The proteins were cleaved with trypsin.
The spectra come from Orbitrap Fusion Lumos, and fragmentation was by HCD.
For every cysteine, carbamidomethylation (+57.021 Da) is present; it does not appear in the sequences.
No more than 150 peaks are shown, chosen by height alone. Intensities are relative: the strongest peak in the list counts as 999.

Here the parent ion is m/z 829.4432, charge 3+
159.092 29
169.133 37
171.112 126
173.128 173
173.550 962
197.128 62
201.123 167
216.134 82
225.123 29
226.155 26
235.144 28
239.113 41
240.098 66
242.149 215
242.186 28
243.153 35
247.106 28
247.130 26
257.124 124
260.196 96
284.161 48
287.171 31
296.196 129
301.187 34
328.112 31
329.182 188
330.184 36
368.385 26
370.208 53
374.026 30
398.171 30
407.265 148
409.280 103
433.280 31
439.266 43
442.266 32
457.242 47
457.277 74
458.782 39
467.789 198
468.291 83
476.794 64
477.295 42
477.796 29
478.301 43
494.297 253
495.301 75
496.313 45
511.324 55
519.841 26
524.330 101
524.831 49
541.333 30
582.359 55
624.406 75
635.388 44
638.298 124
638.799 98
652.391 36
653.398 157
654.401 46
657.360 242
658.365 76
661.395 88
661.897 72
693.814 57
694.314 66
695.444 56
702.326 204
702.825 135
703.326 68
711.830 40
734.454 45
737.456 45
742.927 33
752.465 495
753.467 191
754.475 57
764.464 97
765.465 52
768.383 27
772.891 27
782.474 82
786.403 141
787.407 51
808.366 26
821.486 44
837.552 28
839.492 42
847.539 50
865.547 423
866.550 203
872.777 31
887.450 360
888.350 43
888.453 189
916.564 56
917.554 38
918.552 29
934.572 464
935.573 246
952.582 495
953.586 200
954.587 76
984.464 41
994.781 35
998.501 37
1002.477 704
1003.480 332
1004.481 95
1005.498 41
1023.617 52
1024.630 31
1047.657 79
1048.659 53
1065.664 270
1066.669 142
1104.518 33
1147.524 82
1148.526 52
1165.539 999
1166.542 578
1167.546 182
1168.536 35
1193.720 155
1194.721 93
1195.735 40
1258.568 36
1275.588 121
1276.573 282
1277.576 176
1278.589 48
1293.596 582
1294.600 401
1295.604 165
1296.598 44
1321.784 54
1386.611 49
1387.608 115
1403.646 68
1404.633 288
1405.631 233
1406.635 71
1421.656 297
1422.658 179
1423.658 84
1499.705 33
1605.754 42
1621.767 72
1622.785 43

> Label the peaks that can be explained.
y_2+ at 260.196; y_3+ at 407.265; y_4+ at 494.297; y_5+ at 657.360; y_6+ at 786.403; y_7+ at 887.450; y_8+ at 1002.477; y_9+ at 1165.539; y_10+ at 1293.596; y_11+ at 1421.656; y_13+ at 1621.767; b_2+ at 171.112; b_3+ at 242.149; b_4+ at 329.182; b_5+ at 457.277; b_7+ at 653.398; b_8+ at 752.465; b_9+ at 865.547; b_9++ at 433.280; b_10+ at 952.582; b_10++ at 476.794; b_11+ at 1065.664; b_12+ at 1193.720; b_13+ at 1321.784; b_13++ at 661.395; b_14++ at 742.927; y_2-H2O+ at 242.186; y_8-H2O+ at 984.464; y_9-H2O+ at 1147.524; y_10-H2O+ at 1275.588; y_10-NH3+ at 1276.573; y_10-H2O++ at 638.298; y_11-H2O+ at 1403.646; y_11-NH3+ at 1404.633; y_11-H2O++ at 702.326; b_5-H2O+ at 439.266; b_7-H2O+ at 635.388; b_8-H2O+ at 734.454; b_9-H2O+ at 847.539; b_10-H2O+ at 934.572; b_10-H2O++ at 467.789; b_11-H2O+ at 1047.657; b_11-H2O++ at 524.330; b_13-H2O++ at 652.391; a_4+ at 301.187; a_9+ at 837.552; PV-CO internal at 169.133; LS-CO internal at 173.128; PV internal at 197.128; LS internal at 201.123; SK internal at 216.134; KP internal at 226.155; QQ internal at 257.124; ASK internal at 287.171; PVV internal at 296.196; LQQ internal at 370.208; YSF internal at 398.171; PVVL internal at 409.280; LSLQ internal at 442.266; SLQQ internal at 457.242; PVVLS internal at 496.313; b_3+ 13C at 243.153; b_4+ 13C at 330.184; b_10-H2O++ 13C at 468.291; b_10++ 13C at 477.295; b_10++ 13C2 at 477.796; y_4+ 13C at 495.301; b_11-H2O++ 13C at 524.831; y_10-H2O++ 13C at 638.799; b_7+ 13C at 654.401; y_5+ 13C at 658.365; b_13++ 13C at 661.897; y_11-H2O++ 13C at 702.825; y_11-H2O++ 13C2 at 703.326; b_8+ 13C at 753.467; b_8+ 13C2 at 754.475; y_6+ 13C at 787.407; b_9+ 13C at 866.550; y_7+ 13C at 888.453; b_10-H2O+ 13C at 935.573; b_10+ 13C at 953.586; b_10+ 13C2 at 954.587; y_8+ 13C at 1003.480; y_8+ 13C2 at 1004.481; b_11-H2O+ 13C at 1048.659; b_11+ 13C at 1066.669; y_9-H2O+ 13C at 1148.526; y_9+ 13C at 1166.542; y_9+ 13C2 at 1167.546; b_12+ 13C at 1194.721; y_10-NH3+ 13C at 1277.576; y_10-NH3+ 13C2 at 1278.589; y_10+ 13C at 1294.600; y_10+ 13C2 at 1295.604; y_10+ 13C3 at 1296.598; y_11-NH3+ 13C at 1405.631; y_11-NH3+ 13C2 at 1406.635; y_11+ 13C at 1422.658; y_11+ 13C2 at 1423.658

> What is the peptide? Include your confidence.
GLASKPVVLSLQQYDTEYSFLK
P(correct): 99%

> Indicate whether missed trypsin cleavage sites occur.
There are none.

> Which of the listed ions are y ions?
y2, y3, y4, y5, y6, y7, y8, y9, y10, y11 and y13.

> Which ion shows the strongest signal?
The m/z 1165.539 peak is y_9+, meaning the last 9 residues (YDTEYSFLK), charge 1+.

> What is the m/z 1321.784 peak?
The identity of the m/z 1321.784 peak is b_13+: the first 13 residues (GLASKPVVLSLQQ), charge 1+.